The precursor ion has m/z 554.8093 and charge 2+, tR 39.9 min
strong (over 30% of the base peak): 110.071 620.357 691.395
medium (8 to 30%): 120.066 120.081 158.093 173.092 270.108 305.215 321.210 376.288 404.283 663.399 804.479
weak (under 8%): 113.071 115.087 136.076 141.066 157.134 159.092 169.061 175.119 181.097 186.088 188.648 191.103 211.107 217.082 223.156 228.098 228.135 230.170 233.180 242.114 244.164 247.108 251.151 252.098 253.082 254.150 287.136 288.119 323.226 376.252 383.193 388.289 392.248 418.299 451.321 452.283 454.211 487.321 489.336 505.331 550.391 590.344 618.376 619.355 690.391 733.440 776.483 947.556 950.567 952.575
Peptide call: (tmtpro)-VTDALNAT 0.99
Mods: a TMTpro tag on the N-terminus; Calculated mass: 1107.6096 Da; Error: -5.0 ppm; Intensity explained: 62%; Bonds covered: 7 of 7; Protein: 60 kDa heat shock protein, mitochondrial (HSPD1, P10809); Neutral mass: 1107.604 Da; Order taken from the database: none
Interpreted peaks: b3 at 620.357 | b4 at 691.395 | b1 at 404.283 | whole tag at 305.215 | int. NA-CO at 158.093 | b5 at 804.479 | y2-H2O at 173.092 | y1 at 120.066 | a1 at 376.288 | a4 at 663.399 | y2 at 191.103 | int. NA at 186.088 | y3-H2O at 287.136 | int. LN at 228.135 | b2 at 505.331 | a5 at 776.483 | int. TD at 217.082 | y3-NH3 at 288.119 | b2-H2O at 487.321

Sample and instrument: Species of origin: Homo sapiens. Sample conditions: strain: LNCaP; material: nuclear lysate. Enzyme used for proteolysis: trypsin. Mass spectrometer: Orbitrap Exploris 480. Fragmentation method: HCD.